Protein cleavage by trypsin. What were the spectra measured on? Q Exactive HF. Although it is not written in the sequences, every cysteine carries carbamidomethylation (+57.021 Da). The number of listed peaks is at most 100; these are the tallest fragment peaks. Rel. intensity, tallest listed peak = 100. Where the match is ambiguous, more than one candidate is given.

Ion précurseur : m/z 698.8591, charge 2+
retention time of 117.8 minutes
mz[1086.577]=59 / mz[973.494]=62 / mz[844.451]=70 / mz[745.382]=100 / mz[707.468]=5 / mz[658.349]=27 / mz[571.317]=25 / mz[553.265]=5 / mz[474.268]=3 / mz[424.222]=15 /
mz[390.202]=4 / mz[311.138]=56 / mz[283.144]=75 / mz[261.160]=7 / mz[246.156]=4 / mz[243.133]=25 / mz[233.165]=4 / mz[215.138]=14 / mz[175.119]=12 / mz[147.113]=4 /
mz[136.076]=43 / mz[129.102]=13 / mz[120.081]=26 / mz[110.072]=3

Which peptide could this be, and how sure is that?
1) YFLEVSSPGLER, high, 99%

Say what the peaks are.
{"y7": 745.382, "a2": 283.144, "y8": 844.451, "y9": 973.494, "y10": 1086.577, "b2": 311.138, "Imm-Y": 136.076, "y6": 658.349, "Imm-F": 120.081, "y5": 571.317, "int LE": 243.133, "b3": 424.222, "int LE-CO": 215.138, "y1": 175.119, "int FL": 261.160, "b4": 553.265, "int FLE": 390.202, "int FL-CO": 233.165, "y4": 474.268}